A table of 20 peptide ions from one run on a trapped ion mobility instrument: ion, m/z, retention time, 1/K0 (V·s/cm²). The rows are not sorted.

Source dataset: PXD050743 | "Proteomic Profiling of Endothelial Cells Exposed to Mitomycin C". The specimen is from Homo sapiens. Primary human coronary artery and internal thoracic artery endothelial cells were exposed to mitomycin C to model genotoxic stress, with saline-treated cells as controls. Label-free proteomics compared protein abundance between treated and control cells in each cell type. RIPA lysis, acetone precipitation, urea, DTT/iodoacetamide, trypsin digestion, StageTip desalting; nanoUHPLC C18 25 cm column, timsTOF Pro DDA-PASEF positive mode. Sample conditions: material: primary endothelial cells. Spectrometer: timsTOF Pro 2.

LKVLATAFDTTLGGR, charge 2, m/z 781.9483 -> 1/K0 1.101, RT 40.9 min
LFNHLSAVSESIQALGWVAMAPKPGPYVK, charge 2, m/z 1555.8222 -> 1/K0 1.535, RT 60.0 min
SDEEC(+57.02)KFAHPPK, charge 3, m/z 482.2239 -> 1/K0 0.763, RT 8.9 min
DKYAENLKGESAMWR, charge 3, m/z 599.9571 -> 1/K0 0.870, RT 21.0 min
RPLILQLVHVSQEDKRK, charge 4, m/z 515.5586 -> 1/K0 0.827, RT 27.9 min
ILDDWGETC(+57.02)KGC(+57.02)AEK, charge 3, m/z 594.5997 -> 1/K0 0.893, RT 19.9 min
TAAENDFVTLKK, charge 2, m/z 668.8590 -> 1/K0 0.991, RT 18.2 min
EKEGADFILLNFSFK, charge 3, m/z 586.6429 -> 1/K0 0.805, RT 58.2 min
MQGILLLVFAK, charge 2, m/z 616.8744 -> 1/K0 0.929, RT 61.6 min
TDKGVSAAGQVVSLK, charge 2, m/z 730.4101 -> 1/K0 1.042, RT 19.3 min
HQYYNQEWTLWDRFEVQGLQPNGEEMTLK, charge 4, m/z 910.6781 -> 1/K0 1.087, RT 55.1 min
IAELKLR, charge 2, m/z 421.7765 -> 1/K0 0.797, RT 16.6 min
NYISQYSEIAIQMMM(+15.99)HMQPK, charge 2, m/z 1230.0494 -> 1/K0 1.444, RT 60.8 min
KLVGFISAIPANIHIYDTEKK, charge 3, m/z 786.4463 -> 1/K0 1.044, RT 46.8 min
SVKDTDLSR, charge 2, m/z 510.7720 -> 1/K0 0.884, RT 7.1 min
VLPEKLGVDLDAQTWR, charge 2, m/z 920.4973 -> 1/K0 1.154, RT 42.5 min
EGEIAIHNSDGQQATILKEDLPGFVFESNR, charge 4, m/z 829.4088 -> 1/K0 1.066, RT 51.2 min
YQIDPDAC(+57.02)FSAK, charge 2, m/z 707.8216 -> 1/K0 0.998, RT 27.2 min
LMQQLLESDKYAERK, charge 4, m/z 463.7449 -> 1/K0 0.750, RT 23.9 min
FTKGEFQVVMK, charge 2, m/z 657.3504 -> 1/K0 0.970, RT 24.7 min